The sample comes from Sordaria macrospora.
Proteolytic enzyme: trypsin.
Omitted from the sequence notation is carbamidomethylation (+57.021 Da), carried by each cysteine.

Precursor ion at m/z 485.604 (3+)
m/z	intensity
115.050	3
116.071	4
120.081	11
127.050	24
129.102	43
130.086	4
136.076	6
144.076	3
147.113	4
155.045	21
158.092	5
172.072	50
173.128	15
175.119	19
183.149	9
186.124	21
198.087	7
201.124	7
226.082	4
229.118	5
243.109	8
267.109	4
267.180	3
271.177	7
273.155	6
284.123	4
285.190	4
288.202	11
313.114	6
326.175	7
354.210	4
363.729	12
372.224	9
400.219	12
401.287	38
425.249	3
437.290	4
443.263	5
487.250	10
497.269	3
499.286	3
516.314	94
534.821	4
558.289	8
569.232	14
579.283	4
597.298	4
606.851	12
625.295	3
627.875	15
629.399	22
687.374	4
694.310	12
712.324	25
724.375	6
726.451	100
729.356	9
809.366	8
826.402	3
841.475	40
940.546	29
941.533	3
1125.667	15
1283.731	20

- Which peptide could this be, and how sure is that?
  GNASGKVDPLDILR
Probability correct: 99%

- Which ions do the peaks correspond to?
  175.119 (y1), 288.202 (y2), 401.287 (y3), 516.314 (y4), 629.399 (y5), 726.451 (y6), 363.729 (y6^2+), 841.475 (y7), 940.546 (y8), 534.821 (y9^2+), 1125.667 (y10), 606.851 (y11^2+), 1283.731 (y12), 172.072 (b2), 243.109 (b3), 729.356 (b8), 826.402 (b9), 158.092 (y1-17), 271.177 (y2-17), 499.286 (y4-17), 155.045 (b2-17), 226.082 (b3-17), 313.114 (b4-17), 597.298 (b7-17), 712.324 (b8-17), 144.076 (a2), 186.124 (internal-GK), 201.124 (internal-LD-28), 229.118 (internal-LD), 273.155 (internal-SGK), 285.190 (internal-GKV), 372.224 (internal-SGKV), 400.219 (internal-GKVD)